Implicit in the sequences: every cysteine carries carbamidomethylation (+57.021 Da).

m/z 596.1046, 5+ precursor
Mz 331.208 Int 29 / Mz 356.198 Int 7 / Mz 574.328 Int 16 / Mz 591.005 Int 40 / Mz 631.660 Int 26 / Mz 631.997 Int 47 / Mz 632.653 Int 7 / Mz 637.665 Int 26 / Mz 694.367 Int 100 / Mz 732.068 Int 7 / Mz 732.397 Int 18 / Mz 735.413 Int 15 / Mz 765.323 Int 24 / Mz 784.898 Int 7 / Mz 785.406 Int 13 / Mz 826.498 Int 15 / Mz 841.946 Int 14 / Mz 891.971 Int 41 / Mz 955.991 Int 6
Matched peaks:
* 331.208 = y3+ +GVR
* 574.328 = y5+ +KD
* 356.198 = y6++ +H
* 784.898 = y12++
* 891.971 = y14++ +TL
* 955.991 = y15++ +Q
* 637.665 = y15+++
* 694.367 = y17+++ +GL
* 732.068 = y18+++ +L
* 765.323 = b6-H2O+
* 732.397 = y18+++ 13C
Candidate peptides:
1. DQQFTYLGLQTLYDRYFIHKDGVR	very likely
Modified residues: none
Theoretical neutral mass: 2975.4930 Da
Organism: Pseudomonas putida
Precursor neutral mass: 2975.487 Da

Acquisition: The sample was prepared from Pseudomonas putida KT2440. Conditions of this sample: strain: PaW85 (KT2440 isogenic); material: whole cells; genotype: rluA deletion; medium: M9 glucose + casamino acids; time: mid-log phase. The proteins underwent trypsin digestion. The instrument was LTQ Orbitrap XL.